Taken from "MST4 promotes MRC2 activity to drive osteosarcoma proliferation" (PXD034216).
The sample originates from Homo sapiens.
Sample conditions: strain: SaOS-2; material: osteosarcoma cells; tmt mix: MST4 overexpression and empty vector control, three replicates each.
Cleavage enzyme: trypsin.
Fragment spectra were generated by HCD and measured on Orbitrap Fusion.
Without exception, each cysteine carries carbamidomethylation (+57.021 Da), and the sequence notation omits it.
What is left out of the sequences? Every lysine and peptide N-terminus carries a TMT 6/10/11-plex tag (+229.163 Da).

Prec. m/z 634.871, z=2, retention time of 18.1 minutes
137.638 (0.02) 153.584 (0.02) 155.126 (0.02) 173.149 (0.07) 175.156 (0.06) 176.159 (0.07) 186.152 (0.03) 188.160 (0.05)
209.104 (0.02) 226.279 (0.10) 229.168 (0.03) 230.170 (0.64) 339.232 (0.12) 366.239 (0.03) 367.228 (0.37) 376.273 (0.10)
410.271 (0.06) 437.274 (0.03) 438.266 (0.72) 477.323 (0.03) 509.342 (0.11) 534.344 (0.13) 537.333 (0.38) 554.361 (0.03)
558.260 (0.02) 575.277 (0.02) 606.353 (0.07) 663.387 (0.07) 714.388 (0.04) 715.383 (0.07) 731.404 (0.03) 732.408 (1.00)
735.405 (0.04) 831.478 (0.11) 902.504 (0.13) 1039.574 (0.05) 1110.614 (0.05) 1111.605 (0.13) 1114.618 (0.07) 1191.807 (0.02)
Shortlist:
1. HAVS(-18.01)EGTK | 90%
Chemical formula: C50[13C]8H95N13[15N]2O16
Theoretical neutral mass: 1267.7290 Da
Matched intensity: 78%
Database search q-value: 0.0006
Order taken from the database: none
Peak labels:
ion	m/z
y1+	376.273
y2+	477.323
y3+	534.344
y4+	663.387
y5+	732.408
y6+	831.478
b1+	367.228
b2+	438.266
b3+	537.333
b4+	606.353
y5-NH3+	715.383
a1+	339.232
a2+	410.271
a3+	509.342
whole tag	230.170